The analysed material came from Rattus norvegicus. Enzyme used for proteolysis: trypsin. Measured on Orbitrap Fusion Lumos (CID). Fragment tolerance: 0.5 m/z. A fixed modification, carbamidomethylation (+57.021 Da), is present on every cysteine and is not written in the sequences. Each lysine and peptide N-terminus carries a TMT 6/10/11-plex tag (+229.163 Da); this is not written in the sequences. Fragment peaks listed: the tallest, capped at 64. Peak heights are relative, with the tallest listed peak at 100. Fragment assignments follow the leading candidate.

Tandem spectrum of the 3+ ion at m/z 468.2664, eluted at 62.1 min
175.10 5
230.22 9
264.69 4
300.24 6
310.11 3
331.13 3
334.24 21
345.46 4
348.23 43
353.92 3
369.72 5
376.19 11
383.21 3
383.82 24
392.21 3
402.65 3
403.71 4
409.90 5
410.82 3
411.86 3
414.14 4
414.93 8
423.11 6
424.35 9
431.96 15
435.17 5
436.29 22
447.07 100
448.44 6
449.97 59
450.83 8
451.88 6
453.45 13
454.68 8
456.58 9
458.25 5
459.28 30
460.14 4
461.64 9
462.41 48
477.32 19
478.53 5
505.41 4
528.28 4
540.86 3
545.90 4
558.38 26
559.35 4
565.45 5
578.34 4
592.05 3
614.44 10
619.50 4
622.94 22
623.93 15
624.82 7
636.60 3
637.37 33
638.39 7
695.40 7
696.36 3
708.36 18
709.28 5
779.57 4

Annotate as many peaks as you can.
y1 (376.19), y2 (477.32), y3 (637.37), y4 (708.36), b4 (558.38), b5 (695.40), b5++ (348.23), b6++ (383.82), y2-H2O (459.28), parent-H2O+++ (462.41), y2-H2O isotope (460.14), b4 isotope (559.35), y3 isotope (638.39), b5 isotope (696.36), y4 isotope (709.28)

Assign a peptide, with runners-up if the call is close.
VTAGHACTK
ID confidence: 0.99